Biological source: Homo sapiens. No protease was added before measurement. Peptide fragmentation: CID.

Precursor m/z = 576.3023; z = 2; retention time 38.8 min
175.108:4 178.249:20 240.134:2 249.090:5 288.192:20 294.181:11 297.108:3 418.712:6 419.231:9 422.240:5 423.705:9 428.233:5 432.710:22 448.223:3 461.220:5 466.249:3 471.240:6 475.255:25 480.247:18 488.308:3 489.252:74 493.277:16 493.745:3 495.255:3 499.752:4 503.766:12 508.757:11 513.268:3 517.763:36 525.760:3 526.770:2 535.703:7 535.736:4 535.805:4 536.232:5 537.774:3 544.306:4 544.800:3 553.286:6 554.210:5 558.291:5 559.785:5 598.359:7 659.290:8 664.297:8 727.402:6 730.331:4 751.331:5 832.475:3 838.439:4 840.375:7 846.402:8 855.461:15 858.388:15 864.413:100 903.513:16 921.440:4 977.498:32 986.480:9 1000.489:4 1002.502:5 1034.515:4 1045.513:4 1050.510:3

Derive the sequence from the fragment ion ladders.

For precursor m/z 576.3023 and charge 2+: neutral mass 1150.590 Da.

The y series goes from the C-terminus, and its starting value is water plus a proton (19.018):
y 175.108: +156.090 = tentatively R, or G + V, order unknown
y 288.192: +113.084 = L/I
y 488.308: +200.116 = tentatively L/I + S, or T + V, order unknown
y 832.475: +344.167 = a gap that this step does not resolve
y 903.513: +71.038 = A
From the last y ion to the whole peptide (MH+): 248.08 = tentatively M(+15.99) + T, order unknown

Reading from the N-terminal end, the b series starts at a proton (1.007):
b2 249.090: +248.083 = tentatively M(+15.99) + T, order unknown
b4 448.223: +199.133 = tentatively A + K, order unknown
b6 664.297: +216.074 = tentatively C + L/I, or D + T, or E + S, order unknown
b7 751.331: +87.034 = S
b8 864.413: +113.082 = L/I
b9 977.498: +113.085 = L/I
b10 1034.515: +57.017 = G
Going from the last b ion to the whole peptide (MH+ minus water): 99.07 = V

Between the cleavages of b 448.223 and y 832.475, by the precursor mass: 128.09 = K

The steps fix [248.083]AK[216.074]SLLGV, where a mass stands for residues that they leave open. Leu and Ile weigh the same, so both are written L.

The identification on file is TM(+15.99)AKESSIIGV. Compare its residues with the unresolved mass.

Gap 248.083 -> TM(+15.99) (248.083)
Gap 216.074 -> ES (216.075)
Peptide mass: 1150.590 Da (calculated).

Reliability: 0.99
Labelled peaks:
* 175.108 = y2
* 249.090 = b2
* 288.192 = y3
* 423.705 = b8-18^2+
* 432.710 = b8^2+
* 448.223 = b4
* 480.247 = b9-18^2+
* 488.308 = y5
* 489.252 = b9^2+
* 508.757 = b10-18^2+
* 513.268 = b5-64
* 517.763 = b10^2+
* 544.306 = prec-64^2+
* 664.297 = b6
* 751.331 = b7
* 832.475 = y8
* 846.402 = b8-18
* 864.413 = b8
* 903.513 = y9
* 977.498 = b9
* 1034.515 = b10